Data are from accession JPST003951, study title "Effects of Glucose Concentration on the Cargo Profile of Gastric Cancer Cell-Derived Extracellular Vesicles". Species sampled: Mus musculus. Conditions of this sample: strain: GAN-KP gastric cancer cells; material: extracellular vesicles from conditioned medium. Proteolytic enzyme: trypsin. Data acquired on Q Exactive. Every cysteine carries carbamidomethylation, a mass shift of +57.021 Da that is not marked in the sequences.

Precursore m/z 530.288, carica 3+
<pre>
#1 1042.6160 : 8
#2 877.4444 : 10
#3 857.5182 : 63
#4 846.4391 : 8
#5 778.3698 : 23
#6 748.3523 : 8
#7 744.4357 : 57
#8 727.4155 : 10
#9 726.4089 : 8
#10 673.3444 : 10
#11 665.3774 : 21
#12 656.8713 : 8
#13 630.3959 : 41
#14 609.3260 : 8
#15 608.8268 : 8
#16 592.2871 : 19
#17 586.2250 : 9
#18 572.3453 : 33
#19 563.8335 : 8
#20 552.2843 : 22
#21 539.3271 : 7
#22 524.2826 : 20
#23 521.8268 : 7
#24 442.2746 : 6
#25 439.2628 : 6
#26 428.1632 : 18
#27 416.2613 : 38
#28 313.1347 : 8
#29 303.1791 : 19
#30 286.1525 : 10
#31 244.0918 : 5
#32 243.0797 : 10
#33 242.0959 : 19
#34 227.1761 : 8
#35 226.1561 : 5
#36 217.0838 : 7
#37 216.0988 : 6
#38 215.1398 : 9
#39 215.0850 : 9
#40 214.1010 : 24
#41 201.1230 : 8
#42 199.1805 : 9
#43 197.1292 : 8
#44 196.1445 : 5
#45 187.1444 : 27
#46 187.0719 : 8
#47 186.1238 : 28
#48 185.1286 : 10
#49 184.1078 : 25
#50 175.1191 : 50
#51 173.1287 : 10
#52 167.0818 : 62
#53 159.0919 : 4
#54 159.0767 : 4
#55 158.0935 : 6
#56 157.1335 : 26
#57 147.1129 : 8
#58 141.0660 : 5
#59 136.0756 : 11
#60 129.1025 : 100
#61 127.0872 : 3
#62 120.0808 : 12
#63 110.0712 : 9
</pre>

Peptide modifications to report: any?
None.

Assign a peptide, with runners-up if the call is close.
QMADTGKLNTLLQR - very strong, 99%

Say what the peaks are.
m/z 141.0660: int(TG-H2O)
m/z 158.0935: y(1)-NH3
m/z 159.0767: int(TG)
m/z 175.1191: y(1)
m/z 186.1238: int(GK)
m/z 187.0719: int(AD)
m/z 187.1444: int(TL-CO)
m/z 197.1292: int(TL-H2O)
m/z 199.1805: int(LL-CO)
m/z 215.1398: int(TL)
m/z 216.0988: int(NT)
m/z 217.0838: int(DT)
m/z 227.1761: int(LL)
m/z 242.0959: b(2)-H2O
m/z 243.0797: b(2)-NH3
m/z 286.1525: y(2)-NH3
m/z 303.1791: y(2)
m/z 313.1347: b(3)-H2O
m/z 416.2613: y(3)
m/z 428.1632: b(4)-H2O
m/z 521.8268: y(9)^2
m/z 524.2826: parent-H2O^3
m/z 563.8335: y(10)-NH3^2
m/z 572.3453: y(10)^2
m/z 586.2250: b(6)-H2O
m/z 630.3959: y(5)
m/z 656.8713: y(12)-NH3^2
m/z 665.3774: y(12)^2
m/z 727.4155: y(6)-NH3
m/z 744.4357: y(6)
m/z 857.5182: y(7)

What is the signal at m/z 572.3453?
The peak at m/z 572.3453 is assigned to y(10)^2, which represents the last 10 residues (TGKLNTLLQR), charge 2+.

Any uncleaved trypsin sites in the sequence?
1 left uncut: after K7.

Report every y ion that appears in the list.
y1, y2, y3, y5, y6, y7, y9, y10 and y12.